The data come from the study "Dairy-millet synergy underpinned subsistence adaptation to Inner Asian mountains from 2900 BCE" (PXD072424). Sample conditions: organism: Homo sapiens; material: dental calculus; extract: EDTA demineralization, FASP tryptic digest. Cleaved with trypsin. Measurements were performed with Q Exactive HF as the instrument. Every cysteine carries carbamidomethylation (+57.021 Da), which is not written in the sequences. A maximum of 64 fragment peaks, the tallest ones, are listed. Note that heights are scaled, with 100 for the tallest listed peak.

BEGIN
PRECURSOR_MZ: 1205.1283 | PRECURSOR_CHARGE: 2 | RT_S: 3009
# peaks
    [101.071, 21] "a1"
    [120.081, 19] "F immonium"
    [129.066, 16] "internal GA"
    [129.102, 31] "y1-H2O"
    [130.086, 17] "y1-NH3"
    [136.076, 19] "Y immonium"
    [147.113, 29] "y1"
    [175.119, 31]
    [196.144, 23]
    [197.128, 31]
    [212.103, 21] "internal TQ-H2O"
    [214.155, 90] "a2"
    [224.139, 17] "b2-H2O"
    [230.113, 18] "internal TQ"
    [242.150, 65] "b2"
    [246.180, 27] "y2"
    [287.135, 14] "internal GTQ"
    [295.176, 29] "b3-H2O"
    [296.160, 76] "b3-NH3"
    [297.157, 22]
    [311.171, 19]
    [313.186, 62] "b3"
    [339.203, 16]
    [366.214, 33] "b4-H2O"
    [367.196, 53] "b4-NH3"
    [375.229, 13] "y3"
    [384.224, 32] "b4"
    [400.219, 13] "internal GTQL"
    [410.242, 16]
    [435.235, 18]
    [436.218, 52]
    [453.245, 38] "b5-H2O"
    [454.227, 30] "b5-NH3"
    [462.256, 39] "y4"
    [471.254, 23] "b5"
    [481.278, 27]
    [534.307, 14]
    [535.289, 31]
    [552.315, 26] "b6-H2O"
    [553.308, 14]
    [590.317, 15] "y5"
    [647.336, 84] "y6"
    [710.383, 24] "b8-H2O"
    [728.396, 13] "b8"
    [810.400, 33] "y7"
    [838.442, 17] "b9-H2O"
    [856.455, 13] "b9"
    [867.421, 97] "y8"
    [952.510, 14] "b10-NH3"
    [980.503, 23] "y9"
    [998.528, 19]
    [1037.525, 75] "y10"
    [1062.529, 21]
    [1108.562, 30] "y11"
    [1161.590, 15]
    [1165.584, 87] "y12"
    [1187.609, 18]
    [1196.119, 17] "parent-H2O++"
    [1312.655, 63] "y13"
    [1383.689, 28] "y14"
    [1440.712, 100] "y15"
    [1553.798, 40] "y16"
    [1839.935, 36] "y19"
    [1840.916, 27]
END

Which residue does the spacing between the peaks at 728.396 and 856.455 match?
Spacing 128.059 -> glutamine (Q), residue mass 128.059.

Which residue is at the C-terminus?
Lysine, i.e. K.

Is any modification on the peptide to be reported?
No, none.

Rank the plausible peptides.
1) QIAASVGTQLGAFGAGLGYGQSEVK - high

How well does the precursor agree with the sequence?
Against the calculated m/z of 1205.1241, the error is +3.5 ppm.

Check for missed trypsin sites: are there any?
The peptide contains none.

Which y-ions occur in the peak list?
y1, y2, y3, y4, y5, y6, y7, y8, y9, y10, y11, y12, y13, y14, y15, y16 and y19.